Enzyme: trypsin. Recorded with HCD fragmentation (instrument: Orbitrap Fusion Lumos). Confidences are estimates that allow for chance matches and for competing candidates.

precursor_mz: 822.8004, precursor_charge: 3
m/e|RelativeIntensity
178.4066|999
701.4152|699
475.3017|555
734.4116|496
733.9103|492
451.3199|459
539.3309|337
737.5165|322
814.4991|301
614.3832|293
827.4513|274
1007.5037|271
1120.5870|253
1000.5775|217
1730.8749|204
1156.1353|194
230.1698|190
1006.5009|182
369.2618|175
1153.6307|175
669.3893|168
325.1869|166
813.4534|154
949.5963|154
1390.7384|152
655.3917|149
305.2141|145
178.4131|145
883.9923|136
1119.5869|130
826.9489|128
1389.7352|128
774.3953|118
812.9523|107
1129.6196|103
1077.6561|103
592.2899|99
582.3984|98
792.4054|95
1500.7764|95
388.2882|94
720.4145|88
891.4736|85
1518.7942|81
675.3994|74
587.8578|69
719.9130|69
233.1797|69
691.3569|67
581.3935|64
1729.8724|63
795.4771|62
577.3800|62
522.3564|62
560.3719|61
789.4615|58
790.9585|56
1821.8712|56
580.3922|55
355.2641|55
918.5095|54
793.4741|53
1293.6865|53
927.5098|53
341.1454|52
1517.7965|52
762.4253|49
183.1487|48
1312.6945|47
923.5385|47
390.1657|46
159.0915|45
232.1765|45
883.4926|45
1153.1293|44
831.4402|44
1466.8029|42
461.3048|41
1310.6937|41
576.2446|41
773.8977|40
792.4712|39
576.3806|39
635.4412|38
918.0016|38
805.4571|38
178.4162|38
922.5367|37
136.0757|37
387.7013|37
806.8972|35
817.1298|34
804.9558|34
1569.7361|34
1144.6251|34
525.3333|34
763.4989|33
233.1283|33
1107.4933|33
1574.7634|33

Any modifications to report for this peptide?
Yes (a TMTpro tag on the N-terminus, a TMTpro tag on K1 and a TMTpro tag on K12).

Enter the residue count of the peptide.
Length: 12 residues.

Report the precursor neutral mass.
In daltons, 2465.379, from (m/z − 1.00728) × 3.

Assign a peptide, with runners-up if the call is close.
[TMTpro]-K[TMTpro]PDQPYEWLSYK[TMTpro]
Assignment confidence: firm, 99%
Could also be: none close

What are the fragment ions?
701.4152 = y3; 475.3017 = b3^2+; 734.4116 = b7^2+ isotope; 733.9103 = b7^2+; 451.3199 = y1; 539.3309 = b4^2+; 737.5165 = b1; 814.4991 = y4; 614.3832 = y2; 1000.5775 = y5; 369.2618 = b1^2+; 669.3893 = b6^2+; 949.5963 = b3; 1390.7384 = y8 isotope; 305.2141 = intact tag; 826.9489 = b8^2+; 1389.7352 = y8; 1129.6196 = y6; 1077.6561 = b4; 1500.7764 = y9-NH3; 1518.7942 = y9 isotope; 587.8578 = b5^2+; 1729.8724 = y11; 918.5095 = b10-H2O^2+ isotope; 341.1454 = int(PDQ); 1517.7965 = y9; 390.1657 = int(PYE); 159.0915 = imm(W); 883.4926 = b9^2+; 1466.8029 = b7; 576.2446 = int(PYEW); 918.0016 = b10-H2O^2+; 136.0757 = imm(Y); 817.1298 = precursor-NH3^3+

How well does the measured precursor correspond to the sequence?
The calculated value is m/z 822.7998, and the resulting error is +0.7 ppm.

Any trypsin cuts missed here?
No missed sites.